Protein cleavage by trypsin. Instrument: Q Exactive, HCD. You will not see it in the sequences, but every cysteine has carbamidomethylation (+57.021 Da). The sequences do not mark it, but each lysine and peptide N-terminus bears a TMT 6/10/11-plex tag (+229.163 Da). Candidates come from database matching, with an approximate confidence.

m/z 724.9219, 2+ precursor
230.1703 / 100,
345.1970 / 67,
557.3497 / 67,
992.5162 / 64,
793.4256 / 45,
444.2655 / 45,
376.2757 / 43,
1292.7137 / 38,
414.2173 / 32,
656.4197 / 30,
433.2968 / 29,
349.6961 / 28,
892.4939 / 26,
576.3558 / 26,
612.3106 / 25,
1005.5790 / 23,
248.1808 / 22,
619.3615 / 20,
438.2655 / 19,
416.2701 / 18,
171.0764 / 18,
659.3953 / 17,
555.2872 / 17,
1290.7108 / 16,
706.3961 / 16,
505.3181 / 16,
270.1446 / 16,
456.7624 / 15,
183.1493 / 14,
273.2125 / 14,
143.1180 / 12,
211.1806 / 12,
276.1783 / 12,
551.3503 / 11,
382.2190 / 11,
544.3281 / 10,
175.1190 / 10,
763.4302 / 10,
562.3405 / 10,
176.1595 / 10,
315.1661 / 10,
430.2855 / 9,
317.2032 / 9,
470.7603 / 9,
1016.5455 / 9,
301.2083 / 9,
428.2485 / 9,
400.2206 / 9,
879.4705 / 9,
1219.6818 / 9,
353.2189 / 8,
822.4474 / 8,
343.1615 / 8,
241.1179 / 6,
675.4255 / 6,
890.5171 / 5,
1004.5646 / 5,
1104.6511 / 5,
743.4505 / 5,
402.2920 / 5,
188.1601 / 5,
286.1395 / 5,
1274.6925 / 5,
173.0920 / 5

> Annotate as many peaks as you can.
376.2757	y(1)
433.2968	y(2)
562.3405	y(3)
619.3615	y(4)
706.3961	y(5)
793.4256	y(6)
892.4939	y(7)
1005.5790	y(8)
1104.6511	y(9)
345.1970	b(1)
444.2655	b(2)
557.3497	b(3)
656.4197	b(4)
743.4505	b(5)
1016.5455	b(8)
544.3281	y(3)-H2O
317.2032	a(1)
416.2701	a(2)
230.1703	whole tag

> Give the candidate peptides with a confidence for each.
DVLVSSGEGK 0.99

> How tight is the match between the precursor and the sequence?
From the calculated m/z, 724.9217, an error of +0.3 ppm follows.

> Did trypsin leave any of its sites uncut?
Missed cleavages: none.